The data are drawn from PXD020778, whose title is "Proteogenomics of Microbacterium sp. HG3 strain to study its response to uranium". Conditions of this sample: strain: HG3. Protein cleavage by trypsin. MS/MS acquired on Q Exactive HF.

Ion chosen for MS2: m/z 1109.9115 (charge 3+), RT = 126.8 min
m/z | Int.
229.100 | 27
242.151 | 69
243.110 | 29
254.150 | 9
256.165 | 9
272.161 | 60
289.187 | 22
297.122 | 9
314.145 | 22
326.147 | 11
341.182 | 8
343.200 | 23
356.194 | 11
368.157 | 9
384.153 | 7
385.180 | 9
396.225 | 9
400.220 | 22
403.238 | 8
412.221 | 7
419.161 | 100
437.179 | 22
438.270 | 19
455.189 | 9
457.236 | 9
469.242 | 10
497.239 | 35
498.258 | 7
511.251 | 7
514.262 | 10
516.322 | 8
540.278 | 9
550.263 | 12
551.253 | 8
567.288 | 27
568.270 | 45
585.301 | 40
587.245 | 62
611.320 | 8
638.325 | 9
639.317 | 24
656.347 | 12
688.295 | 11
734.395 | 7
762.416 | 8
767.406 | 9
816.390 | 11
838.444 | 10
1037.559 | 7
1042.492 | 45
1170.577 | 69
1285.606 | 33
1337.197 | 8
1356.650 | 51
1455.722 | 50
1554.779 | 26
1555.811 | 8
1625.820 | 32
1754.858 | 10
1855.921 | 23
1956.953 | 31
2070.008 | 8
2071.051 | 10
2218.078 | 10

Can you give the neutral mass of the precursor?
Result 3326.713 Da; calc: (m/z − 1.00728) × 3.

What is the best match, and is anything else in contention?
  SALQNAASIAALFLTTEAVVADKPEKTPAPMGD (prob. 0.99)

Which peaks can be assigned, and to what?
419.161 (y4), 587.245 (y6), 688.295 (y7), 816.390 (y8), 1042.492 (y10), 1170.577 (y11), 1285.606 (y12), 1356.650 (y13), 1455.722 (y14), 1554.779 (y15), 1625.820 (y16), 1754.858 (y17), 1855.921 (y18), 1956.953 (y19), 2070.008 (y20), 272.161 (b3), 400.220 (b4), 514.262 (b5), 585.301 (b6), 656.347 (b7), 254.150 (b3-H2O), 497.239 (b5-NH3), 567.288 (b6-H2O), 568.270 (b6-NH3), 638.325 (b7-H2O), 639.317 (b7-NH3), 838.444 (b9-H2O), 229.100 (int(PM)), 242.151 (int(LQ)), 243.110 (int(QN)), 256.165 (int(IAA)), 314.145 (int(QNA)), 341.182 (int(DKP)), 343.200 (int(AASI)), 356.194 (int(LQN)), 385.180 (int(QNAA)), 412.221 (int(ADKP))

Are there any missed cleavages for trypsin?
After K26; 1 in total.

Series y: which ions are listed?
y4, y6, y7, y8, y10, y11, y12, y13, y14, y15, y16, y17, y18, y19 and y20.

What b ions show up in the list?
b3, b4, b5, b6 and b7.